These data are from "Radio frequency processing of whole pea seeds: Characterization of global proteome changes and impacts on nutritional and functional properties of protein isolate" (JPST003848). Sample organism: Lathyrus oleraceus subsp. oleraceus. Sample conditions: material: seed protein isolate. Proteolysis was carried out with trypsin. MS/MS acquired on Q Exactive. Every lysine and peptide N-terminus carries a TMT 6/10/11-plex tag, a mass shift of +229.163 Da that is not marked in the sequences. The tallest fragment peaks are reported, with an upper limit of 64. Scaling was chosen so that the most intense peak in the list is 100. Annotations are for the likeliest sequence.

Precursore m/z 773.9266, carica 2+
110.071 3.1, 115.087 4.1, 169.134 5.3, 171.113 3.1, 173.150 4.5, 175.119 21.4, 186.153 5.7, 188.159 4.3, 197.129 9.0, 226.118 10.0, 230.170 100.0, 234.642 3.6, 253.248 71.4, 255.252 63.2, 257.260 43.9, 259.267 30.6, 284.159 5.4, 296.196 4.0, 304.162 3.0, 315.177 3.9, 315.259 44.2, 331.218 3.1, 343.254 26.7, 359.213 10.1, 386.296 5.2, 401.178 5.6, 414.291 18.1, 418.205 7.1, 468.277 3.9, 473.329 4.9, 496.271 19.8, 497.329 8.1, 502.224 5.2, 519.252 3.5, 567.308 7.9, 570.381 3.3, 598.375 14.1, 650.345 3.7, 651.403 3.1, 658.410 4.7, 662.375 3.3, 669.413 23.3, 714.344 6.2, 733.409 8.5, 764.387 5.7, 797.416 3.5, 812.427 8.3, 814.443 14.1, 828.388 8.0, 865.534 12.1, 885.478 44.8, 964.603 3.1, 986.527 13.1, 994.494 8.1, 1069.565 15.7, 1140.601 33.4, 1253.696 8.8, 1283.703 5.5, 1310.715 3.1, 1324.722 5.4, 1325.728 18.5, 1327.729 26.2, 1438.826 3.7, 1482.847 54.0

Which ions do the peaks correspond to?
| m/z | ion |
|---|---|
| 175.119 | y1+ +R |
| 304.162 | y2+ +E |
| 418.205 | y3+ +N |
| 519.252 | y4+ +T |
| 814.443 | y7+ +PVV |
| 885.478 | y8+ +A |
| 986.527 | y9+ +T |
| 343.254 | b1+ +I |
| 414.291 | b2+ +A |
| 662.375 | b4+ +M[+15.9949]T |
| 733.409 | b5+ +A |
| 401.178 | y3-NH3+ |
| 502.224 | y4-NH3+ |
| 797.416 | y7-NH3+ |
| 1069.565 | y10-CH4SO+ |
| 1140.601 | y11-CH4SO+ |
| 497.329 | b3-CH4SO+ |
| 598.375 | b4-CH4SO+ |
| 669.413 | b5-CH4SO+ |
| 865.534 | b7-CH4SO+ |
| 964.603 | b8-CH4SO+ |
| 315.259 | a1+ |
| 386.296 | a2+ |
| 296.196 | internal-PVV |
| 230.170 | whole tag |

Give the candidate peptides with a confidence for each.
IAM[+15.9949]TAPVVTNER
Reliability: near certain, 99%
Other possibilities: -

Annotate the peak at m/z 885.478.
That peak, m/z 885.478, is y8+: the last 8 residues (APVVTNER), charge 1+.